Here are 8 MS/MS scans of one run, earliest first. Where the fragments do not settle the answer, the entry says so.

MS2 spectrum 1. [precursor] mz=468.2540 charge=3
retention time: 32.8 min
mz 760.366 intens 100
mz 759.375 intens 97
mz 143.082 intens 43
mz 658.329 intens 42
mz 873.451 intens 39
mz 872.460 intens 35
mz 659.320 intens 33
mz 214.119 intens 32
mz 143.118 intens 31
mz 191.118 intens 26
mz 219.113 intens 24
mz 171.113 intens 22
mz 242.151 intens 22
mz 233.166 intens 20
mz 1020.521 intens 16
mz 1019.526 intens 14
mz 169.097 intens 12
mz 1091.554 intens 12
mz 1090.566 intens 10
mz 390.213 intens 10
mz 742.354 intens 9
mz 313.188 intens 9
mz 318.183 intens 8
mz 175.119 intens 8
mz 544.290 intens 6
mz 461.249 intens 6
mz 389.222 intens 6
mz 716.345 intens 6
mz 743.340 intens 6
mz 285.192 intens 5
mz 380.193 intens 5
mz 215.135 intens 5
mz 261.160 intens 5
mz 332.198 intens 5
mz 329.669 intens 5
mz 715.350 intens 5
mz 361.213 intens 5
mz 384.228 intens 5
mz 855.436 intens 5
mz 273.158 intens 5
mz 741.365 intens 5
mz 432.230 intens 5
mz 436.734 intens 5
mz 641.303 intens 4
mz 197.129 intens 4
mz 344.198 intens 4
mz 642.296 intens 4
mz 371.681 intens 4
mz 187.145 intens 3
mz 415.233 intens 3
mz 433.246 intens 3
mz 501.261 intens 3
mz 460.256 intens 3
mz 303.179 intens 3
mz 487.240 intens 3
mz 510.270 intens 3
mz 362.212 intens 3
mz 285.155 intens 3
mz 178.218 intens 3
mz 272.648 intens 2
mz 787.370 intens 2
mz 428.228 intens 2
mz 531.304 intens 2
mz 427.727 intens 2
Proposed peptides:
1. AAAVAFITNT[-18.0106]ASQR - probable
Elemental formula: C61H99N19O19
Monoisotopic mass: 1401.7365 Da
Intensity explained: 68%
Backbone bonds with an ion: 12 of 13
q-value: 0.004
Annotation: 175.119: y1 +R | 303.179: y2 +Q | 390.213: y3 +S | 461.249: y4 +A | 544.290: y5 +T[-18.0106] | 272.648: y5 2+ | 658.329: y6 +N | 329.669: y6 2+ | 759.375: y7 +T | 380.193: y7 2+ | 872.460: y8 +I | 436.734: y8 2+ | 1019.526: y9 +F | 510.270: y9 2+ | 1090.566: y10 +A | 143.082: b2 +AA | 214.119: b3 +A | 313.188: b4 +V | 384.228: b5 +A | 641.303: y6-NH3 | 741.365: y7-H2O | 742.354: y7-NH3 | 371.681: y7-NH3 2+ | 855.436: y8-NH3 | 427.727: y8-H2O 2+ | 501.261: y9-H2O 2+ | 285.192: a4 | 143.118: internal-AV-CO | 171.113: internal-AV | 191.118: internal-AF-CO | 219.113: internal-AF | 233.166: internal-FI-CO | 242.151: internal-AAV | 261.160: internal-FI | 318.183: internal-VAF | 332.198: internal-AFI | 389.222: internal-AVAF | 433.246: internal-AFIT | 428.228: y8-H2O 2+ isotope | 1020.521: y9 isotope

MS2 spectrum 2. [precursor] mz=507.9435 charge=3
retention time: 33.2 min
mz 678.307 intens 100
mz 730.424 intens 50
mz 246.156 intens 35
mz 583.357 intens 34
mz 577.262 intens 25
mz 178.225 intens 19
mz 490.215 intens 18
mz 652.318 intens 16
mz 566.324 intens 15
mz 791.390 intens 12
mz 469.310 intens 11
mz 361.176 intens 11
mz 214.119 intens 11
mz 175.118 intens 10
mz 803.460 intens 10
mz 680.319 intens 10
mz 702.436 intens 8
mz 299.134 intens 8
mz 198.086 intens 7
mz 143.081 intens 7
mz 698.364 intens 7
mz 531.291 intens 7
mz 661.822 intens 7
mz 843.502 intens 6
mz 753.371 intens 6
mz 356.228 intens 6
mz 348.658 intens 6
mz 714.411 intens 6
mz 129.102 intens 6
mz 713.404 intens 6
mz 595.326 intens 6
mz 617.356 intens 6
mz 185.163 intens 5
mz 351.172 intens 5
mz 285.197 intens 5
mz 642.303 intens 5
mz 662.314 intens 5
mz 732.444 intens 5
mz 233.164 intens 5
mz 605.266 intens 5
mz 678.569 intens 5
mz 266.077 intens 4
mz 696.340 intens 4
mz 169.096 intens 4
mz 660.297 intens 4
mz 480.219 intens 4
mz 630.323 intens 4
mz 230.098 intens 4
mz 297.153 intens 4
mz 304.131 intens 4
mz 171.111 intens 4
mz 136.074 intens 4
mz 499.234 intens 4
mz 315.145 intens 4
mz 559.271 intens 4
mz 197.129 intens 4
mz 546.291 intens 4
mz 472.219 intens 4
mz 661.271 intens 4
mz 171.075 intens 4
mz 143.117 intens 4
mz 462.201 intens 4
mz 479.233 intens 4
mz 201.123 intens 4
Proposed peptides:
1. KGVAINFITSEDAR via the M+1 peak - confident
Elemental formula: C66H109N19O22
Monoisotopic mass: 1519.7995 Da
Intensity explained: 57%
Backbone bonds with an ion: 10 of 13
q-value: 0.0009
Annotation: 175.118: y1 +R | 246.156: y2 +A | 361.176: y3 +D | 577.262: y5 +SE | 678.307: y6 +T | 791.390: y7 +I | 285.197: b3 +KGV | 356.228: b4 +A | 469.310: b5 +I | 583.357: b6 +N | 730.424: b7 +F | 843.502: b8 +I | 472.219: y4-H2O | 660.297: y6-H2O | 661.271: y6-NH3 | 169.096: b2-NH3 | 566.324: b6-NH3 | 713.404: b7-NH3 | 143.117: internal-VA-CO | 171.111: internal-VA | 714.411: b7-NH3 isotope

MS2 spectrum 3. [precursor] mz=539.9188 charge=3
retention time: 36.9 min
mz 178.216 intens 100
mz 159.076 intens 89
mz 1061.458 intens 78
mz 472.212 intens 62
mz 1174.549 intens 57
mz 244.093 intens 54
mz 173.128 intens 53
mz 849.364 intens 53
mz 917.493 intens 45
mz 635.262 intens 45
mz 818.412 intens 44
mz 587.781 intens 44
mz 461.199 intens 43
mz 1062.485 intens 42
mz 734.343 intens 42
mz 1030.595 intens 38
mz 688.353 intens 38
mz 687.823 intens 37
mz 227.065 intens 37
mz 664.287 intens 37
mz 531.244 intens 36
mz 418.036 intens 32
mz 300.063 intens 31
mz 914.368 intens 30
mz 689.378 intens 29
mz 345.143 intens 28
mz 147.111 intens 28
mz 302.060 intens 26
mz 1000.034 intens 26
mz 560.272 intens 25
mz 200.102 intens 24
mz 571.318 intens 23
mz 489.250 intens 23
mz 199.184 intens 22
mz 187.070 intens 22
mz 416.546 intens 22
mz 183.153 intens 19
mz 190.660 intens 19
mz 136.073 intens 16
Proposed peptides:
1. DQSIIFEVNDNSSK + a sodium ion in place of a proton (+21.982 Da) (site open) - possible
Annotation: 147.111: y1 +K | 664.287: y6 | 914.368: y8 +E[+21.9819]V | 1061.458: y9 +F | 1174.549: y10 +I | 587.781: y10 2+ | 687.823: y12 2+ +SI | 244.093: b2 +DQ | 227.065: b2-NH3

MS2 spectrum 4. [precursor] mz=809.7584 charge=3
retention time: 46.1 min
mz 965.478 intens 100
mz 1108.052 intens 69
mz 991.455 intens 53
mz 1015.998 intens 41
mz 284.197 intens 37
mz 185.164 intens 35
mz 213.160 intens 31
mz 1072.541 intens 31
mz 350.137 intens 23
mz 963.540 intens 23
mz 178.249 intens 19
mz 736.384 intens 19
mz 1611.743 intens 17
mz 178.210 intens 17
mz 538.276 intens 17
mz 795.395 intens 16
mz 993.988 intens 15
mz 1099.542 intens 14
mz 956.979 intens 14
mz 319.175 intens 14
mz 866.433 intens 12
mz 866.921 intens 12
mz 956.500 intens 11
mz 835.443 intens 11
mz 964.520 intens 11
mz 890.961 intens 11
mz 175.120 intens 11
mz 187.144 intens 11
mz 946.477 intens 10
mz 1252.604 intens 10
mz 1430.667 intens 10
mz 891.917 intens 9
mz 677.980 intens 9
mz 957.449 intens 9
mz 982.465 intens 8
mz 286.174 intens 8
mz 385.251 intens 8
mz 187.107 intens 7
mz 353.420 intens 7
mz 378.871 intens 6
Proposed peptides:
1. LVALTPTPEYELDKVNNGLYR with a sodium ion in place of a proton (+21.982 Da); the site is not settled - possible
Annotation: 175.120: y1 +R | 736.384: y6 | 835.443: y7 +V | 963.540: y8 +K | 866.433: y14 2+ | 965.478: y16 2+ +PT | 1015.998: y17 2+ +T | 1072.541: y18 2+ +L | 1108.052: y19 2+ +A | 213.160: b2 +LV | 284.197: b3 +A | 1099.542: y19-NH3 2+ | 185.164: a2 | 350.137: internal-TPE[+21.9819]

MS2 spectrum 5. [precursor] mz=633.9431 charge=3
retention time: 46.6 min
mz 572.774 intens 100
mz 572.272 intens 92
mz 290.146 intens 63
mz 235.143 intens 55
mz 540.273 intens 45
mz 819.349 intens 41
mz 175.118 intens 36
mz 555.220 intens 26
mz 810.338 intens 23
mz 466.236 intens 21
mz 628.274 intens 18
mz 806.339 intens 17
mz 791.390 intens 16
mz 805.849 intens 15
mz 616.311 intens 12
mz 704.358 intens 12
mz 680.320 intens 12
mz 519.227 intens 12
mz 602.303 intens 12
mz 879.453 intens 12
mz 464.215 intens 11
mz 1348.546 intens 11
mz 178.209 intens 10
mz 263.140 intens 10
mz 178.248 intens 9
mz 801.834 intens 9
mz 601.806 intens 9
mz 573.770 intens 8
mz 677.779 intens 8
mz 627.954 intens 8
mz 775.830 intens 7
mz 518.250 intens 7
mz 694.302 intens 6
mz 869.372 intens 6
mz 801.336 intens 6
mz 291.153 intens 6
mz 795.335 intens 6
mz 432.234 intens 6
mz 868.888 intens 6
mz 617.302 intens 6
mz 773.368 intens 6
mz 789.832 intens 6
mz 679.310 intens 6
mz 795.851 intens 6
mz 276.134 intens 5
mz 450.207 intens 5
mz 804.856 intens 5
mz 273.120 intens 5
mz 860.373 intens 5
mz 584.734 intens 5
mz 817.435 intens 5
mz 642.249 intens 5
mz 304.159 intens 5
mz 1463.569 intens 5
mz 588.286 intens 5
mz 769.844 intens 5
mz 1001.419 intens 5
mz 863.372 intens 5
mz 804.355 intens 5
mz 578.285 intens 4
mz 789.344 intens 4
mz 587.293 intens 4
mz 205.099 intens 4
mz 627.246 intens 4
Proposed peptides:
1. YVSYAMIAGDSSVLDDR, carrying a calcium ion in place of two protons (+37.947 Da) at an undetermined site - probable
Annotation: 175.118: y1 +R | 290.146: y2 +D | 518.250: y4 +LD | 704.358: y6 +SV | 791.390: y7 +S | 694.302: y13 2+ | 775.830: y14 2+ +Y | 819.349: y15 2+ +S | 868.888: y16 2+ +V | 263.140: b2 +YV | 273.120: y2-NH3 | 773.368: y7-H2O | 584.734: y11-NH3 2+ | 810.338: y15-H2O 2+ | 860.373: y16-NH3 2+ | 235.143: a2 | 628.274: parent-NH3 3+

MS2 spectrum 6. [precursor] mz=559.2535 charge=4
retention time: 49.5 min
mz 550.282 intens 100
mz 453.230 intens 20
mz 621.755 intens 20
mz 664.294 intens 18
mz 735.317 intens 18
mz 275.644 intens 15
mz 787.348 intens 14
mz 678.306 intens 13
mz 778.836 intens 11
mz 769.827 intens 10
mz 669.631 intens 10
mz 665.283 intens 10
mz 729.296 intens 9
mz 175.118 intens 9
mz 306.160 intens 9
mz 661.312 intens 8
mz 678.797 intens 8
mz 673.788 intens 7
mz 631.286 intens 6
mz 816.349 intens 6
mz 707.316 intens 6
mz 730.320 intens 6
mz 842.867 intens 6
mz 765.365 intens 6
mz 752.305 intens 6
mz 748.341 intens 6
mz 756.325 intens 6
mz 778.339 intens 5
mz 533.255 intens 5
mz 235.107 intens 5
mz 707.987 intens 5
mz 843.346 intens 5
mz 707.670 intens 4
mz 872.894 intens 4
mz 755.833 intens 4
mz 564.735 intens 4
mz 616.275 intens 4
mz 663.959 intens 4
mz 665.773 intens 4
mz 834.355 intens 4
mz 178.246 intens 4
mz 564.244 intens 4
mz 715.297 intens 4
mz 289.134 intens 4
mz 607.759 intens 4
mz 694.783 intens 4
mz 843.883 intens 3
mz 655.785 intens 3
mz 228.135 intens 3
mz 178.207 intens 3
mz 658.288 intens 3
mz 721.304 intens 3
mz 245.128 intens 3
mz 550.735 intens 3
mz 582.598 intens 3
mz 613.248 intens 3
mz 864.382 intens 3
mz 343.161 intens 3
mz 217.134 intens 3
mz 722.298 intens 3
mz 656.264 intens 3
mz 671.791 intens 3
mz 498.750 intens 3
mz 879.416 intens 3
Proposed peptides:
1. GGLDFLKDDENINSQPFMR plus a calcium ion in place of two protons (+37.947 Da), site not determined - probable
Annotation: 175.118: y1 +R | 306.160: y2 +M | 453.230: y3 +F | 550.282: y4 +P | 275.644: y4 2+ | 765.365: y6 +SQ | 879.416: y7 +N | 694.783: y11 2+ | 752.305: y12 2+ +D | 816.349: y13 2+ +K | 872.894: y14 2+ +L | 631.286: y15 3+ +F | 669.631: y16 3+ +D | 707.316: y17 3+ +L | 228.135: b3 +GGL | 343.161: b4 +D | 564.735: b10 2+ | 621.755: b11 2+ +N | 678.306: b12 2+ +I | 735.317: b13 2+ +N | 778.836: b14 2+ +S | 842.867: b15 2+ +Q | 289.134: y2-NH3 | 533.255: y4-NH3 | 661.312: y5-NH3 | 748.341: y6-NH3 | 864.382: y14-NH3 2+ | 613.248: b11-NH3 2+ | 769.827: b14-H2O 2+ | 834.355: b15-NH3 2+ | 217.134: internal-PF-CO | 245.128: internal-PF

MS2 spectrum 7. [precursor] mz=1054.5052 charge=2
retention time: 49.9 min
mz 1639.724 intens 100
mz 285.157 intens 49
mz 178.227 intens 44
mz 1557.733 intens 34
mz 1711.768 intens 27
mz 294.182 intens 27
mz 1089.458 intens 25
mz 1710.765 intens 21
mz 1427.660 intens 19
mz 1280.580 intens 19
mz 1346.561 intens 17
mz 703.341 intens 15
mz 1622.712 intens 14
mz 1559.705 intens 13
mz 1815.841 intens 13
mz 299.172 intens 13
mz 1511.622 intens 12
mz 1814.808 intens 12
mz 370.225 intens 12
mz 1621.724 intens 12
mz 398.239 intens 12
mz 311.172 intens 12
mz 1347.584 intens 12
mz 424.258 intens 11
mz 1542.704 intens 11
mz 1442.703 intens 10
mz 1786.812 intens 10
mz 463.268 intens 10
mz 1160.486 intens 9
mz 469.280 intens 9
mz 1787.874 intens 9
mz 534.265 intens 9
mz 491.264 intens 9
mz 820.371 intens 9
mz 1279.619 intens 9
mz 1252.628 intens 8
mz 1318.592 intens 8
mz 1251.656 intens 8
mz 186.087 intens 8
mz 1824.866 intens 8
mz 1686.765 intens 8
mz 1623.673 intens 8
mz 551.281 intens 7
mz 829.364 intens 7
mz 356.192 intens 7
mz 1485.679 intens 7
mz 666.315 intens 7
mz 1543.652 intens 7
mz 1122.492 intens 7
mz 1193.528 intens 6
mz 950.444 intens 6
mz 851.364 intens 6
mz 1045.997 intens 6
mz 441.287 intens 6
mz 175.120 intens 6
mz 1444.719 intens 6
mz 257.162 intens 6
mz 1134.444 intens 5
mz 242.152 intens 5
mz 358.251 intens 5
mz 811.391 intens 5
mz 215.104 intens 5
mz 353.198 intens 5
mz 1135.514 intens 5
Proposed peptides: no reliable match

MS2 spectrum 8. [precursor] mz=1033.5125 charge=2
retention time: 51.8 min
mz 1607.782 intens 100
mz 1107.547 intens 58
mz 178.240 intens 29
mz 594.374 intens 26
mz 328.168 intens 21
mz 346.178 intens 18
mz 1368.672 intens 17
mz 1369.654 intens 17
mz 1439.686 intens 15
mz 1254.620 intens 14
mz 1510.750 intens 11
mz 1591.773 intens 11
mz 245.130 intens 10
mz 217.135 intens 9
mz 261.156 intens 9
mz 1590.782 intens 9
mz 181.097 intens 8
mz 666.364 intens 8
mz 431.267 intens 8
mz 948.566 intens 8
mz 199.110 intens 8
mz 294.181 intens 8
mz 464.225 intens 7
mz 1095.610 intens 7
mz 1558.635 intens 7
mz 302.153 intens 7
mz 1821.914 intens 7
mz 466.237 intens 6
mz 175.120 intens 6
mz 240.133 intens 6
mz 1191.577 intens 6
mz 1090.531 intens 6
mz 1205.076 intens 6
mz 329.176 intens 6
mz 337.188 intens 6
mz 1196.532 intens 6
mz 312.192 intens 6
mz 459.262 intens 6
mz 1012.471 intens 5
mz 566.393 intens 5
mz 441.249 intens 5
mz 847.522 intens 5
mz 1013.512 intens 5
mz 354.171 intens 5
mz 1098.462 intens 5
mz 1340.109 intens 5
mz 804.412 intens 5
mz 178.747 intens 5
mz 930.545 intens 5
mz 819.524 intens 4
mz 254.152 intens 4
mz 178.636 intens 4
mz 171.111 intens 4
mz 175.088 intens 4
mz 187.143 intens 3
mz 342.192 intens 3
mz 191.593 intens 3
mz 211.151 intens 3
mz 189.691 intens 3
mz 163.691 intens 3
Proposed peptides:
1. FPTLPAANFPNTETLYNR - probable
Elemental formula: C95H140N24O28
Monoisotopic mass: 2065.0269 Da
Intensity explained: 61%
Backbone bonds with an ion: 10 of 17
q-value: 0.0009
Annotation: 175.120: y1 +R | 666.364: y5 | 1107.547: y9 | 1254.620: y10 +F | 1368.672: y11 +N | 1439.686: y12 +A | 1510.750: y13 +A | 1607.782: y14 +P | 804.412: y14 2+ | 1821.914: y16 +TL | 245.130: b2 +FP | 346.178: b3 +T | 459.262: b4 +L | 1090.531: y9-NH3 | 1590.782: y14-NH3 | 328.168: b3-H2O | 441.249: b4-H2O | 217.135: a2 | 431.267: a4 | 181.097: internal-PT-H2O | 199.110: internal-PT | 240.133: internal-PAA | 294.181: internal-PTL-H2O | 312.192: internal-PTL | 1591.773: y14-NH3 isotope

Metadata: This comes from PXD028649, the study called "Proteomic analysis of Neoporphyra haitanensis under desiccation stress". Origin (species): Pyropia haitanensis. Sample details: material: thalli; treatment: hydrated (control). The digesting enzyme was trypsin. Setup: Orbitrap Fusion Lumos, HCD.